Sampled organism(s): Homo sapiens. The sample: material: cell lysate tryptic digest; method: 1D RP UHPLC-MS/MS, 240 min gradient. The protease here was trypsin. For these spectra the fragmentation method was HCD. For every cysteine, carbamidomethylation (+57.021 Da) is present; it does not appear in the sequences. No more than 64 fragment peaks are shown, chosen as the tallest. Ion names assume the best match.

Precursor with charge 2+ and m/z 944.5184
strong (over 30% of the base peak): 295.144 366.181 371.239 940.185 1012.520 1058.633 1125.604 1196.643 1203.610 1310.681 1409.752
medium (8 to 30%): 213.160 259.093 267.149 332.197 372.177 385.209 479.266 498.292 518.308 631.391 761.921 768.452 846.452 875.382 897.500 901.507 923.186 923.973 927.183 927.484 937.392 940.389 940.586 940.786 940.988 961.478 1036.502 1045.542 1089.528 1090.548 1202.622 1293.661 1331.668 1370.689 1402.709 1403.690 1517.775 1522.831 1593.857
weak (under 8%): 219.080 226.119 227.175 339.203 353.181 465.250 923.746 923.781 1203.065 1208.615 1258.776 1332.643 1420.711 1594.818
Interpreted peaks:
| m/z | ion |
|---|---|
| 213.160 | int(LV) |
| 267.149 | a2 |
| 295.144 | b2 |
| 332.197 | int(FAL) |
| 366.181 | b3 |
| 371.239 | y3 |
| 479.266 | b4 |
| 518.308 | y4 |
| 631.391 | y5 |
| 761.921 | y13++ |
| 768.452 | y6 |
| 897.500 | y7 |
| 1012.520 | y8 |
| 1125.604 | y9 |
| 1196.643 | y10 |
| 1293.661 | y11-NH3 |
| 1310.681 | y11 |
| 1409.752 | y12 |
| 1517.775 | b13 |
| 1522.831 | y13 |
| 1593.857 | y14 |
Peptide candidates: {"FFALVNALDEHLFPVR": 0.99}
Modifications: none; Monoisotopic mass: 1887.0043 Da; Mass error: +9.5 ppm; Bond coverage: 12 of 15; Taxon: Homo sapiens; Observed mass: 1887.022 Da; Residues the ladder does not order: P14-R16